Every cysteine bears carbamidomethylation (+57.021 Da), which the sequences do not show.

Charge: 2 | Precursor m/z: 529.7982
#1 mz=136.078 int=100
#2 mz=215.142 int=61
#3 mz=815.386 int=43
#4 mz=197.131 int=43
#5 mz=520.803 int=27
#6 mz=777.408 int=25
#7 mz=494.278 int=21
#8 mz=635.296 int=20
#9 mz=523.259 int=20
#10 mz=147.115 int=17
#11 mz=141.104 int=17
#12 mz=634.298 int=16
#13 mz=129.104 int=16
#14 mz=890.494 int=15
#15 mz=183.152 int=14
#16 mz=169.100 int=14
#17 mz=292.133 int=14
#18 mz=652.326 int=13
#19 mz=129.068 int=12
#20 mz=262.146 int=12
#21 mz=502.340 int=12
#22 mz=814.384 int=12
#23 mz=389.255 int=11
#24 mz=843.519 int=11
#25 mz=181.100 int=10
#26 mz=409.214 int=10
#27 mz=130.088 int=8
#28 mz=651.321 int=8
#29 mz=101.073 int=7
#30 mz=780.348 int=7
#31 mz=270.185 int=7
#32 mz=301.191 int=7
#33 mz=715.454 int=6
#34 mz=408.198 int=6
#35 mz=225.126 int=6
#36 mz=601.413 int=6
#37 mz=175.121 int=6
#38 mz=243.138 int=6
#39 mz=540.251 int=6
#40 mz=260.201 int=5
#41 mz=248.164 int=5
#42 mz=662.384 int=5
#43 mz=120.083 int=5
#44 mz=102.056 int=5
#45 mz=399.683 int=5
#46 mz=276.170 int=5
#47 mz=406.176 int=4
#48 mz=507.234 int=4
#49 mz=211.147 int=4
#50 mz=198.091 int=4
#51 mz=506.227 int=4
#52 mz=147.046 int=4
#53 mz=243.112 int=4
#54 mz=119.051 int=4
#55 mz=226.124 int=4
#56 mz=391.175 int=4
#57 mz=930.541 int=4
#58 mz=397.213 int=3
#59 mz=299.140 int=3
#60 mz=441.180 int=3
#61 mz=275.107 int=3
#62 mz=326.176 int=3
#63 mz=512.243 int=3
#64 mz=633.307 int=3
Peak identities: 147.115: y1 | 248.164: y2 | 662.384: y6 | 777.408: y7 | 890.494: y8 | 494.278: y9^2 | 169.100: b2 | 397.213: b4 | 129.104: y1-H2O | 130.088: y1-NH3 | 141.104: a2 | 102.056: immonium E
Ranking: {"APIDAETITK": 0.99}
Formula: C46H79N11O17
Calculated monoisotopic mass: 1057.5655 Da
Mass error: +15.4 ppm
Matched intensity: 20%
Backbone bonds with an ion: 6 of 9
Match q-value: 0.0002
Taxon: Carnobacterium maltaromaticum
Neutral mass: 1057.582 Da
Further peaks fit a co-eluting peptide: QSGANVILTR, charge 2, m/z 529.81; its peaks: 175.121: y1 | 276.170: y2 | 389.255: y3 | 502.340: y4 | 601.413: y5 | 715.454: y6 | 843.519: y8

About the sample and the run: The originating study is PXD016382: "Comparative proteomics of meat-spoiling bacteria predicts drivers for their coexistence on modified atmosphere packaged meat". The digestion used trypsin. Precursors were fragmented using HCD; instrument: Q Exactive HF-X.